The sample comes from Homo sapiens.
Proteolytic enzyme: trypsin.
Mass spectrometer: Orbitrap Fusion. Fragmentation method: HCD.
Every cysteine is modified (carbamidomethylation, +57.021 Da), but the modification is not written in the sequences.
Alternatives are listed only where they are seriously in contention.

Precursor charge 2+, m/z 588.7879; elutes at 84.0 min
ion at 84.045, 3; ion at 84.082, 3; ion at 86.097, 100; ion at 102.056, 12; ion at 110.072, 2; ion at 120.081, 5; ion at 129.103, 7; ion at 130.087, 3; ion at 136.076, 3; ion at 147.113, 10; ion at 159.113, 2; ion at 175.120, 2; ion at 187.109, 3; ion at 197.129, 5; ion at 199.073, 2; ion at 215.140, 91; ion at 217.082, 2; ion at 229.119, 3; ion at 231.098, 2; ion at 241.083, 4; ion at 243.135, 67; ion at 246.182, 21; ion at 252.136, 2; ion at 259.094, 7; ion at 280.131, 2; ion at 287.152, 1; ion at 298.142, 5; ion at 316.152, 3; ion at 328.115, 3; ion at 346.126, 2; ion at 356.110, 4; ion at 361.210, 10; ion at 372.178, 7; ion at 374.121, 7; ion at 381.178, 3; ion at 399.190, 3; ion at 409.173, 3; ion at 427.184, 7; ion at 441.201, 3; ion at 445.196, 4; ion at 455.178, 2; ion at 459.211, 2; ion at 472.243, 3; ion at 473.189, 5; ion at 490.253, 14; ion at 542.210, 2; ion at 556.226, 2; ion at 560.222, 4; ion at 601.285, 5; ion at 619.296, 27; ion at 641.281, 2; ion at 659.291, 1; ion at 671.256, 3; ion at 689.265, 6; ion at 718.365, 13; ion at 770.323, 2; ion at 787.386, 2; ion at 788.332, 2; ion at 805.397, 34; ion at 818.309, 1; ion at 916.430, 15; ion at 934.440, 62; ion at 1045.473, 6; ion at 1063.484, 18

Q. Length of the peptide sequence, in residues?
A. 10 amino acid residues.

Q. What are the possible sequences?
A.
- LEESVEEDVK, probability 99%

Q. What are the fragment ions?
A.
| m/z | ion |
|---|---|
| 147.113 | y(1)+ |
| 246.182 | y(2)+ |
| 361.210 | y(3)+ |
| 490.253 | y(4)+ |
| 619.296 | y(5)+ |
| 718.365 | y(6)+ |
| 805.397 | y(7)+ |
| 934.440 | y(8)+ |
| 1063.484 | y(9)+ |
| 243.135 | b(2)+ |
| 372.178 | b(3)+ |
| 459.211 | b(4)+ |
| 129.103 | y(1)-H2O+ |
| 130.087 | y(1)-NH3+ |
| 472.243 | y(4)-H2O+ |
| 601.285 | y(5)-H2O+ |
| 787.386 | y(7)-H2O+ |
| 916.430 | y(8)-H2O+ |
| 1045.473 | y(9)-H2O+ |
| 441.201 | b(4)-H2O+ |
| 215.140 | a(2)+ |
| 159.113 | int SV-CO |
| 187.109 | int SV |
| 199.073 | int ES-H2O |
| 217.082 | int ES |
| 229.119 | int VE |
| 231.098 | int EE-CO |
| 241.083 | int EE-H2O |
| 259.094 | int EE |
| 298.142 | int ESV-H2O |
| 316.152 | int ESV |
| 328.115 | int EES-H2O |
| 346.126 | int EES |
| 356.110 | int EED-H2O |
| 374.121 | int EED |
| 445.196 | int EESV |
| 473.189 | int VEED |
| 84.045 | Imm-E-H2O |
| 84.082 | Imm-K-NH3 |
| 86.097 | Imm-L/I |
| 102.056 | Imm-E |

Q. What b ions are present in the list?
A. b2, b3 and b4.

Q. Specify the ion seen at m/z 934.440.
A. The m/z 934.440 peak is y(8)+, meaning the last 8 residues (ESVEEDVK), charge 1+.

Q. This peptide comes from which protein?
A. Receptor-interacting serine/threonine-protein kinase 1 (RIPK1, Q13546), residues 293 to 302.